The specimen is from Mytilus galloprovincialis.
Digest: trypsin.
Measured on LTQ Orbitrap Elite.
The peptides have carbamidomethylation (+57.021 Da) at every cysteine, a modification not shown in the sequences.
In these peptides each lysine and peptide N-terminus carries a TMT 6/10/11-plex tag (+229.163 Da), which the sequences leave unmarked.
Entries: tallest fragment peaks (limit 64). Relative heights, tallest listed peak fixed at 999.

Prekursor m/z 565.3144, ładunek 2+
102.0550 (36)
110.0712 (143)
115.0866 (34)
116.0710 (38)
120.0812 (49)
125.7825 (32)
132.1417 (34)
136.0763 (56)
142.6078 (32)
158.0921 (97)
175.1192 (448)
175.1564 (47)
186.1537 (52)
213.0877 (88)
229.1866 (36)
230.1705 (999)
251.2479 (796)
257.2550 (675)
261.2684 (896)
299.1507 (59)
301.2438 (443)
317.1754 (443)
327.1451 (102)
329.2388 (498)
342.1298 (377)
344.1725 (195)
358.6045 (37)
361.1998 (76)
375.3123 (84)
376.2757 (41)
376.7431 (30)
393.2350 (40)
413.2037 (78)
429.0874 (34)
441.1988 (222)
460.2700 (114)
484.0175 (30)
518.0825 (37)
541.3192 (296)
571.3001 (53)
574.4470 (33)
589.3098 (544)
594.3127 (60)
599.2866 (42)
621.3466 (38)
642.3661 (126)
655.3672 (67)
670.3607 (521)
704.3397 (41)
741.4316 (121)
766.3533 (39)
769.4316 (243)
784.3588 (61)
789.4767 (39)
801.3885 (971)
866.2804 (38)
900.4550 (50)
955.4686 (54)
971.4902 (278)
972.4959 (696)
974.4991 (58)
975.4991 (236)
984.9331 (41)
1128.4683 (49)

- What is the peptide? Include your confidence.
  {"VPDEVWR": "firm, 99%"}

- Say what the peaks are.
  102.06 -> immonium E; 158.09 -> y1-NH3; 175.12 -> y1; 230.17 -> cleaved tag; 301.24 -> a1; 329.24 -> b1; 342.13 -> internal-PDE; 344.17 -> y2-NH3; 361.20 -> y2; 441.20 -> internal-PDEV; 460.27 -> y3; 541.32 -> b3; 571.30 -> y4-H2O; 589.31 -> y4; 642.37 -> a4; 670.36 -> b4; 704.34 -> y5; 741.43 -> a5; 769.43 -> b5; 784.36 -> y6-NH3; 801.39 -> y6